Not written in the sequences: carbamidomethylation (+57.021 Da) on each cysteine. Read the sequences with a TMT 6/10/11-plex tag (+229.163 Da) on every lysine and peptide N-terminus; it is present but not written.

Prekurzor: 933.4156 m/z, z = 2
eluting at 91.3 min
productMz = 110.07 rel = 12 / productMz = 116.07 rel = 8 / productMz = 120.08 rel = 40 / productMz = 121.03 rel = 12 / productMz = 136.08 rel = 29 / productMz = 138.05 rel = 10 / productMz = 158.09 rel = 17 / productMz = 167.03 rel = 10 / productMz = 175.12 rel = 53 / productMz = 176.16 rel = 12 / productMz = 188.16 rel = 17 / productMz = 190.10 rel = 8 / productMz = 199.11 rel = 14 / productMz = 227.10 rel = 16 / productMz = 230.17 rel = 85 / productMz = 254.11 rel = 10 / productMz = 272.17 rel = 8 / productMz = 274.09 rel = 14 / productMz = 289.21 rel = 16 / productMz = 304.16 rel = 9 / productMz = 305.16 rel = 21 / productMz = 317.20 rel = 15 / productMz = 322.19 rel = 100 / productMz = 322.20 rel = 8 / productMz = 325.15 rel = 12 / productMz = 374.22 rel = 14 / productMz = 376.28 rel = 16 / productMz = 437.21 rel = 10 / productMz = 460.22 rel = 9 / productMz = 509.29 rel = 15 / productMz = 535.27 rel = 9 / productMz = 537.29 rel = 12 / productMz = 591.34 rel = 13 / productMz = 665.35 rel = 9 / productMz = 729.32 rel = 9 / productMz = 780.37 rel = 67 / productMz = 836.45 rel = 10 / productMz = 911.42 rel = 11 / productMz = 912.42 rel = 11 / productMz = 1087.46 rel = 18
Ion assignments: 175.12 (y1 +R), 322.19 (y2 +F), 437.21 (y3 +N(+0.98)), 729.32 (y5 +YE), 317.20 (b1 +S), 374.22 (b2 +G), 537.29 (b3 +Y), 665.35 (b4 +Q), 780.37 (b5 +D), 911.42 (b6 +M), 158.09 (y1-NH3), 305.16 (y2-NH3), 289.21 (a1), 509.29 (a3), 199.11 (PE-CO internal), 227.10 (PE internal), 120.08 (immonium F), 136.08 (immonium Y), 230.17 (whole tag), 912.42 (b6 M+1)
Proposed peptide: SGYQDMPEYEN(+0.98)FR 0.99
PTMs: deamidation on N11
Calculated monoisotopic mass: 1864.8141 Da
Error: +1.4 ppm
Matched intensity: 72%
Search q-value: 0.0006
Protein match: Protein transport protein Sec23A (SEC23A, Q15436)
Position in protein: 670-682
Order not shown by the fragments: P7-E8, Y9-E10

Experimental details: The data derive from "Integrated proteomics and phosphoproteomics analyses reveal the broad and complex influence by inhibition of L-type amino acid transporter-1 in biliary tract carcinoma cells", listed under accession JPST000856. Sample origin: Homo sapiens. Sample conditions: strain: KKU-100; material: biliary tract cancer cells; extract: whole proteome. The proteins had been digested by trypsin. Recorded on Q Exactive.